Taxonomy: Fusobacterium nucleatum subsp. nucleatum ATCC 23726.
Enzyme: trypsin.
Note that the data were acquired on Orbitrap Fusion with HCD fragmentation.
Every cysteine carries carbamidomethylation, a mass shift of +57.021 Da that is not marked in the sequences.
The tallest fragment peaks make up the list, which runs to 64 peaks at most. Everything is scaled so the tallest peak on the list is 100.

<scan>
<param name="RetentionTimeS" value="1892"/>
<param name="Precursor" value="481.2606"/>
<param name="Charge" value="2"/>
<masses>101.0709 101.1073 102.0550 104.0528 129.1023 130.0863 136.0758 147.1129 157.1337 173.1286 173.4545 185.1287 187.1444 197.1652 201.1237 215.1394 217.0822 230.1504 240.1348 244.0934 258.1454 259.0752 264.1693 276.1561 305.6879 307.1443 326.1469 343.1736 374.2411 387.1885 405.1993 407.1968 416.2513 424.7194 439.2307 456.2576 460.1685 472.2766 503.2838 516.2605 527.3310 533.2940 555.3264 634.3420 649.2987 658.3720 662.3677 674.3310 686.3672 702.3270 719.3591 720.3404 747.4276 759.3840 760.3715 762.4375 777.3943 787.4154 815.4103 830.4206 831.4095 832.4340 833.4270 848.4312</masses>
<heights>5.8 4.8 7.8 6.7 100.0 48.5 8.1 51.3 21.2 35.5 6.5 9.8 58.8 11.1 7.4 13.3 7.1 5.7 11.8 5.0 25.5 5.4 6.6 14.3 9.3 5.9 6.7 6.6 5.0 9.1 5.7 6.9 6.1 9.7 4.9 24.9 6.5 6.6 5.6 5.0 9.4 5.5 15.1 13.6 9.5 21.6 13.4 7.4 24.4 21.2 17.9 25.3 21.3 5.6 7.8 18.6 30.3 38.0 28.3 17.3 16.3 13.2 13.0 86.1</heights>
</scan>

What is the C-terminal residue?
Lysine, symbol K.

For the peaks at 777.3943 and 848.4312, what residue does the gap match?
The match is alanine (A): gap 71.0369, residue mass 71.0371.

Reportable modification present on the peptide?
No modifications to list.

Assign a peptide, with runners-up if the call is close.
IADRVMEK
Match probability: 99%

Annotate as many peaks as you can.
101.1073 Imm-K, 102.0550 Imm-E, 104.0528 Imm-M, 129.1023 y1-H2O, 130.0863 y1-NH3, 147.1129 y1, 157.1337 a2, 185.1287 b2, 258.1454 y2-H2O, 276.1561 y2, 343.1736 int ADR, 407.1968 y3, 424.7194 y7²⁺, 439.2307 b4-NH3, 456.2576 b4, 516.2605 int RVME, 527.3310 a5, 555.3264 b5, 658.3720 a6, 662.3677 y5, 686.3672 b6, 759.3840 y6-H2O, 760.3715 y6-NH3, 777.3943 y6, 787.4154 a7, 815.4103 b7, 830.4206 y7-H2O, 831.4095 y7-NH3, 848.4312 y7
Probably mixed in: TLLTKEEK, charge 2, m/z 481.28; its peaks: 215.1394 b2, 405.1993 y3, 533.2940 y4, 634.3420 y5, 747.4276 y6